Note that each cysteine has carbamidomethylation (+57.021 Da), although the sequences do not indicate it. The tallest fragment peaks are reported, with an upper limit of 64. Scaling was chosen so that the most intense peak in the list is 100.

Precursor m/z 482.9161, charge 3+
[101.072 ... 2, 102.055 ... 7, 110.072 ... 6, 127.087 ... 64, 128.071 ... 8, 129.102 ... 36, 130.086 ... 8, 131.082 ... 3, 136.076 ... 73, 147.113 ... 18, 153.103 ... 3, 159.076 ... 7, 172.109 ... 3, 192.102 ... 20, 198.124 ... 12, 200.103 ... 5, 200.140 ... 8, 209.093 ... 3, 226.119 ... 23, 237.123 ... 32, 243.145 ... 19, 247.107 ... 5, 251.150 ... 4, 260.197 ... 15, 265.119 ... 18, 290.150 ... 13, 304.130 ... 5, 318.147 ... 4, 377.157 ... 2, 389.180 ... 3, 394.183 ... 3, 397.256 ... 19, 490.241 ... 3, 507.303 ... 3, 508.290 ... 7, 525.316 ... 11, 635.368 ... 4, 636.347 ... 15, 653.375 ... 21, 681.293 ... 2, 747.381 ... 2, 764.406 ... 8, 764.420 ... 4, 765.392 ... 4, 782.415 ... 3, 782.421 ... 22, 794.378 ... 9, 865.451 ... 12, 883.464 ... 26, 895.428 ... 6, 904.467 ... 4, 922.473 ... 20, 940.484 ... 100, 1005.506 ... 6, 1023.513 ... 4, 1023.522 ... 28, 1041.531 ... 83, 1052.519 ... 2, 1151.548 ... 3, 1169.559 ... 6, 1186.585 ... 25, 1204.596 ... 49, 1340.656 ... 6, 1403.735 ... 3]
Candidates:
#1 AK(+43.01)YTGTEQQHLK 85%
#2 (+43.01)-AKYTGTEQQHLK 5%
Same sequence; the site is what is uncertain.
Formula: C62H99N19O21 | Intensity explained: 75% | Bonds covered: 10 of 11 | Precursor neutral mass: 1445.726 Da | Order taken from the database: A1-K2
Peak identities, assuming the first: imm(Q) (101.07); imm(E) (102.06); imm(H) (110.07); y1-H2O (129.10); y1-NH3 (130.09); internal TG-CO (131.08); imm(Y) (136.08); y1 (147.11); internal TG (159.08); b2-NH3 (226.12); internal YT-CO (237.12); b2 (243.15); internal YT-H2O (247.11); internal HL (251.15); y2 (260.20); internal YT (265.12); b3-NH3 (389.18); internal QQH (394.18); y3 (397.26); y4-H2O (507.30); y4-NH3 (508.29); y4 (525.32); y5-NH3 (636.35); y5 (653.38); y6-H2O (764.41); y6-NH3 (765.39); y6 (782.42); y7-H2O (865.45); y7 (883.46); y8-H2O (922.47); y8 (940.48); y9-H2O (1023.52); y9 (1041.53); y10-H2O (1186.59); y10 (1204.60)

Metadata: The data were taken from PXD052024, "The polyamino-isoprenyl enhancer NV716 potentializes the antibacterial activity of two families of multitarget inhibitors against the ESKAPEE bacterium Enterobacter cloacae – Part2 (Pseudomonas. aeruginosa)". Derived from Pseudomonas aeruginosa BWHPSA046. Lysate (1 mg/mL) incubated with CyC32yne 200 µM or DMSO overnight; click reaction with desthiobiotin-PEG3-azide; acetone precipitation; streptavidin enrichment; in-gel trypsin digestion; nanoLC-MS/MS on Q Exactive Plus (HCD). Recorded for this sample: strain: PAO1; material: total cell lysate; extract: streptavidin enrichment of desthiobiotin-clicked proteins. Peptides were produced with trypsin as the protease. For these measurements the instrument was Q Exactive Plus. These are deconvoluted peaks, so an ion of higher charge, the precursor included, can appear at its 1+ m/z.